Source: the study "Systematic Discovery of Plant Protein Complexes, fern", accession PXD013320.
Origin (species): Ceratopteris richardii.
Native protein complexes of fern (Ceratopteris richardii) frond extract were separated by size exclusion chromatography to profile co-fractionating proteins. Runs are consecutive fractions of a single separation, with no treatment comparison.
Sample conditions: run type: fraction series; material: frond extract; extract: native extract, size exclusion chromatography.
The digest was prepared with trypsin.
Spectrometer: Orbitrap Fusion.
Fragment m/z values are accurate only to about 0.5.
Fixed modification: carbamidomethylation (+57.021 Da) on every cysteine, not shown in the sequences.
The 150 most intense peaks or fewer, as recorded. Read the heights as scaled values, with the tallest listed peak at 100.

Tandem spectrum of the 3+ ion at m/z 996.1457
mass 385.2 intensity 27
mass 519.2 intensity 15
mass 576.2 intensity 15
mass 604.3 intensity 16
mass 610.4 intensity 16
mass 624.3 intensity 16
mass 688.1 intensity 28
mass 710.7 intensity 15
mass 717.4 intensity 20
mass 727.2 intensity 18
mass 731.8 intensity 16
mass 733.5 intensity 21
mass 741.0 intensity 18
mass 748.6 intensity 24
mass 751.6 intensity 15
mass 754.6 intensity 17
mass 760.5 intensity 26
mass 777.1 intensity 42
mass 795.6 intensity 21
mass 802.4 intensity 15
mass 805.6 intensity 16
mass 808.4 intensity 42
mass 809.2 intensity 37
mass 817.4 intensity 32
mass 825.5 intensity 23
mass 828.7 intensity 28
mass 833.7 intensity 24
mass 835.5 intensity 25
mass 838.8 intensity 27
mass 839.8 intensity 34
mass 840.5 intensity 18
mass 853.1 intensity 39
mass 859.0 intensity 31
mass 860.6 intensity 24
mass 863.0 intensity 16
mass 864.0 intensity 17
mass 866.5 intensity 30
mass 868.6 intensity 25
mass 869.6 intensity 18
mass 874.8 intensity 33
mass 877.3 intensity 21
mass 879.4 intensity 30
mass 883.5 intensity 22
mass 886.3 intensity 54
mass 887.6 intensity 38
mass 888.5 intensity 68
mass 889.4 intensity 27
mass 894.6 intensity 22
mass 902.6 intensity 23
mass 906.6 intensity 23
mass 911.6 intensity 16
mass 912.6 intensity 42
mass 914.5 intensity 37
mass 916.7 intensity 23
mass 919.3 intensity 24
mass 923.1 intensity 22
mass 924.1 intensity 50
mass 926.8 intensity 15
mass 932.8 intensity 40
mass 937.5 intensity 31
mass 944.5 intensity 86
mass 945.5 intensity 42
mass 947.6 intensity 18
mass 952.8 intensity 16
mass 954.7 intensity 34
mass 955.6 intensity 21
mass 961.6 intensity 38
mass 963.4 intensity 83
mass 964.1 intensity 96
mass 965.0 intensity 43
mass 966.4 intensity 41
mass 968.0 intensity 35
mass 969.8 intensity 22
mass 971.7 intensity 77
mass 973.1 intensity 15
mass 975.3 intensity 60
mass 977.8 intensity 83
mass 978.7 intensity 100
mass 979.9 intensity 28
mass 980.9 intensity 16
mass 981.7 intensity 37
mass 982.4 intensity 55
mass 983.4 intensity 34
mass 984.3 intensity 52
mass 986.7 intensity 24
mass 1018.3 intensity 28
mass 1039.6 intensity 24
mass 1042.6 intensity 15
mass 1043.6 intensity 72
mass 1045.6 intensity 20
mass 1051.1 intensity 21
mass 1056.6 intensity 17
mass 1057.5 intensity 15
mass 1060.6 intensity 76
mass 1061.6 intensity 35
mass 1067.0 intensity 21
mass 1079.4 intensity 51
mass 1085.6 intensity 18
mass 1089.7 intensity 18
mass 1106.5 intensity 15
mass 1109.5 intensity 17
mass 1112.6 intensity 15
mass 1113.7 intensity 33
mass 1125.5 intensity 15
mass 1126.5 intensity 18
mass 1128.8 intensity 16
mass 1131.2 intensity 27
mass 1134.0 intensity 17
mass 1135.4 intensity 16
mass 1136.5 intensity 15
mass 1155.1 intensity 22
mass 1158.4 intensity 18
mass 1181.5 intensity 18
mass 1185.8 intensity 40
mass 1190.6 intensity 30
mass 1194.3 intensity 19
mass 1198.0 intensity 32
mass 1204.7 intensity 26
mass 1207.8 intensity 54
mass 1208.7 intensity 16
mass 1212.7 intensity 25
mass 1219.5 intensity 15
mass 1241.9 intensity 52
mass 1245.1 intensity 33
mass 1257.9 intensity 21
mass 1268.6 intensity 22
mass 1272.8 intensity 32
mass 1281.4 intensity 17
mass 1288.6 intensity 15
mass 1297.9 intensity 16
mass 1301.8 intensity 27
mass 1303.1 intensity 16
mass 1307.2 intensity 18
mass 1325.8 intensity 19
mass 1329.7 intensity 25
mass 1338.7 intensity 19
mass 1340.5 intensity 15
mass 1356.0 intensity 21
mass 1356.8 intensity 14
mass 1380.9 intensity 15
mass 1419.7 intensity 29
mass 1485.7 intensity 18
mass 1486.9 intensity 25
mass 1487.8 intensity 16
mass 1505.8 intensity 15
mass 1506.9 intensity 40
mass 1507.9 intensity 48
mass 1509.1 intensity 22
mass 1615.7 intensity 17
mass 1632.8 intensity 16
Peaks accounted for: 385.2 = b4, 717.4 = y6 or b7, 887.6 = y8, 944.5 = y9, 945.5 = y9 isotope, 963.4 = y17++, 971.7 = b17++, 1043.6 = y10, 1060.6 = b10, 1061.6 = b10 isotope, 1135.4 = y20++ or b21++, 1190.6 = y11, 1268.6 = b12-H2O, 1272.8 = y22++, 1485.7 = b14, 1632.8 = b15
Shortlist: {"GVLDGQFDDLPEQAFYM[Oxidation]VGGIDEVVQK picked at isotope +1": "90%"}
PTMs: oxidation on M17; Calculated mass: 2984.4114 Da; Explained intensity: 16%; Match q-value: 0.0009; Source protein: ATP synthase subunit beta (KP509_02G065800, A0A8T2VAM3); Protein positions: 516-542; Species: Ceratopteris richardii